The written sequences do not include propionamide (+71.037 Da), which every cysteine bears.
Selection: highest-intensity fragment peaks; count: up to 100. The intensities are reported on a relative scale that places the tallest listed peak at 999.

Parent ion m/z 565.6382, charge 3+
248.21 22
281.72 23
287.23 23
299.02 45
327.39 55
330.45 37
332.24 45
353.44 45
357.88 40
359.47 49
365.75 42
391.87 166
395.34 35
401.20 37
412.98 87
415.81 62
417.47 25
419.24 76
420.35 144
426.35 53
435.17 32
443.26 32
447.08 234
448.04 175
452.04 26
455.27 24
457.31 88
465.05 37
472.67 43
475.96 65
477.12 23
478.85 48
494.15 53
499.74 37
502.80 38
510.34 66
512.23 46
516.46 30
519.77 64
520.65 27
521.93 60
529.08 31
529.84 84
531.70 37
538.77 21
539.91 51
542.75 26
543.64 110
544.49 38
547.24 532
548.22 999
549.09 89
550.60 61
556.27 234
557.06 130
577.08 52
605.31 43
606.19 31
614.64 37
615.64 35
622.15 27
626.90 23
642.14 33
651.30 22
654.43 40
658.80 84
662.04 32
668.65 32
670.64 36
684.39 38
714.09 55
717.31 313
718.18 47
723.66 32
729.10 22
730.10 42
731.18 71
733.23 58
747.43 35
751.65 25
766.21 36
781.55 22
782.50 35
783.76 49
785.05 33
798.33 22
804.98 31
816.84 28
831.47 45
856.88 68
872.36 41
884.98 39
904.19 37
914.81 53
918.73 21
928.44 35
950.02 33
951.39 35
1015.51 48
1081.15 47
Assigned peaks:
614.64 y5
391.87 y7++
543.64 b5
658.80 b6
856.88 b8
457.31 b9++
544.49 b5 13C
Shortlist:
#1 ATKELDPTGPAQPIEK, 80%
#2 something unlisted, 20%
Observed mass: 1693.893 Da

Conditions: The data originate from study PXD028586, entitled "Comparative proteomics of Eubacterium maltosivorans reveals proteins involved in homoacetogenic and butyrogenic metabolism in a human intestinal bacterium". Material from Eubacterium maltosivorans was analysed. Recorded for this sample: material: cells; time: late exponential phase. Peptides were produced with trypsin as the protease. The fragmentation method was CID, and the measurements were made on LTQ Orbitrap. MS2 resolution: low (0.5 m/z tolerance).